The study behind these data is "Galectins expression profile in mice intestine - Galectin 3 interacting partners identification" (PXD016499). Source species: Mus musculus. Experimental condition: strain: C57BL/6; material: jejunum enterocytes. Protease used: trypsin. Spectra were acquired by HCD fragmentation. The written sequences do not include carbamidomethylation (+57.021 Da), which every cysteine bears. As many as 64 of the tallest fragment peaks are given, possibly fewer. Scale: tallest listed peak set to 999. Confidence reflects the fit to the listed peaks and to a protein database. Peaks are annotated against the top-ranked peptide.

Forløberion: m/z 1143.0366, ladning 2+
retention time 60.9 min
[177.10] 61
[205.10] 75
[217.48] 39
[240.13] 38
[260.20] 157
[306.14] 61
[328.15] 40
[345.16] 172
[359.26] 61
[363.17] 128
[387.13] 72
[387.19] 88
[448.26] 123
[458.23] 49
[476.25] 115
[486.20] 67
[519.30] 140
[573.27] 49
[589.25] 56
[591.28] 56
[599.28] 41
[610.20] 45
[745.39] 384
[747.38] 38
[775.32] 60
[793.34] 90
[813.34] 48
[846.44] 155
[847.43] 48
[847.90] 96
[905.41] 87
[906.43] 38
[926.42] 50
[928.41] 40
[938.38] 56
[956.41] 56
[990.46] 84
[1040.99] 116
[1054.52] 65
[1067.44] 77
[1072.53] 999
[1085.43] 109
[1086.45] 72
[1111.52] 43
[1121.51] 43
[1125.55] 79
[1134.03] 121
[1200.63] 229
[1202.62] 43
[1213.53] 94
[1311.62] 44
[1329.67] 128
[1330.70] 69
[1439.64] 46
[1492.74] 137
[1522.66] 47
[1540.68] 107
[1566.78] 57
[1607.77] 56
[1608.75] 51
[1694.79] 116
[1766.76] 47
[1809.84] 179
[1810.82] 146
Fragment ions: y2 +LK at 260.20, y3 +V at 359.26, y4 +C at 519.30, y6 +PE at 745.39, y7 +T at 846.44, y9 +PE at 1072.53, y10 +K at 1200.63, y11 +E at 1329.67, y12 +Y at 1492.74, y13 +D at 1607.77, y14 +S at 1694.79, y14++ at 847.90, y15 +D at 1809.84, y15++ at 905.41, y17++ +GI at 990.46, y18++ +T at 1040.99, b2 +GF at 205.10, b3 +T at 306.14, b4 +G at 363.17, b5 +I at 476.25, b6 +D at 591.28, b8 +SD at 793.34, b9 +Y at 956.41, b10 +E at 1085.43, b11 +K at 1213.53, b13 +PE at 1439.64, b14 +T at 1540.68, b16 +PE at 1766.76, y9-H2O at 1054.52, b4-H2O at 345.16, b5-H2O at 458.23, b6-H2O at 573.27, b8-H2O at 775.32, b9-H2O at 938.38, b10-H2O at 1067.44, b14-H2O at 1522.66, a2 at 177.10, a5 at 448.26, a9 at 928.41, p-H2O++ at 1134.03, int. PET at 328.15, int. PEC at 387.13, int. TGID at 387.19, int. PECV at 486.20, int. PECVL at 599.28
Sequence: GFTGIDSDYEKPETPECVLK
Estimated confidence: 99%
Modifications: only the fixed ones; Elemental formula: C100H153N23O36S; Bond coverage: 15 of 19; Measured neutral mass: 2284.059 Da